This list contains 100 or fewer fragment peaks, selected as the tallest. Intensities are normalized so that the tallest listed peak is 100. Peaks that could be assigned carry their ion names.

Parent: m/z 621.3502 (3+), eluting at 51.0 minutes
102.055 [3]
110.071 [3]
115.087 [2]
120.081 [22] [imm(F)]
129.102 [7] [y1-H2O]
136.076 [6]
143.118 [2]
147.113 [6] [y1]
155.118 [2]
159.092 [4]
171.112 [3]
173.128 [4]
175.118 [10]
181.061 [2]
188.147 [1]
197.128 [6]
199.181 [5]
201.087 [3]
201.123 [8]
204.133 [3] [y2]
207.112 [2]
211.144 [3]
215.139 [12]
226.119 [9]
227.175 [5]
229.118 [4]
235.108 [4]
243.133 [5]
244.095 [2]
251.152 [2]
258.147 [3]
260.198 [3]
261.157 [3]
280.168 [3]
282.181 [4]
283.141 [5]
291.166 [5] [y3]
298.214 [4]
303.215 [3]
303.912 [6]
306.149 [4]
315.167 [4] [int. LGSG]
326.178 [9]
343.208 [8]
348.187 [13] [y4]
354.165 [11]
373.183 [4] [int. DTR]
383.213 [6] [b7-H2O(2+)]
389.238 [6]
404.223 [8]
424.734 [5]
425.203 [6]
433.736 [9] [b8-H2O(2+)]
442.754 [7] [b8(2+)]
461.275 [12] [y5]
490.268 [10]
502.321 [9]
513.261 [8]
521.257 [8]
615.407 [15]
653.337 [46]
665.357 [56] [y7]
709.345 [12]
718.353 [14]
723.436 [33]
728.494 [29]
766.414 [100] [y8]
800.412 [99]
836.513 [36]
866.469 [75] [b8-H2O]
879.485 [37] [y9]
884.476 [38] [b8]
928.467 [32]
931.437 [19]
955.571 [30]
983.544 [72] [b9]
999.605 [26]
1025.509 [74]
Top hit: TDTRLPVTVITGFLGSGK, probability 99%
Calculated mass: 1861.0309 Da
Mass error: -1.1 ppm
Intensity explained: 41%
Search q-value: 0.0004

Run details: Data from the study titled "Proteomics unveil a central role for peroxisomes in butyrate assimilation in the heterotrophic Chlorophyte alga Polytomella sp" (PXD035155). Taxon: Polytomella sp. SAG 198.80. Sample details: strain: SAG 198.80; material: cells; medium: HBP medium with butyrate (1 gC/L); time: exponential growth phase. The digestion used trypsin. The mass spectrometer used for acquisition was Q Exactive HF.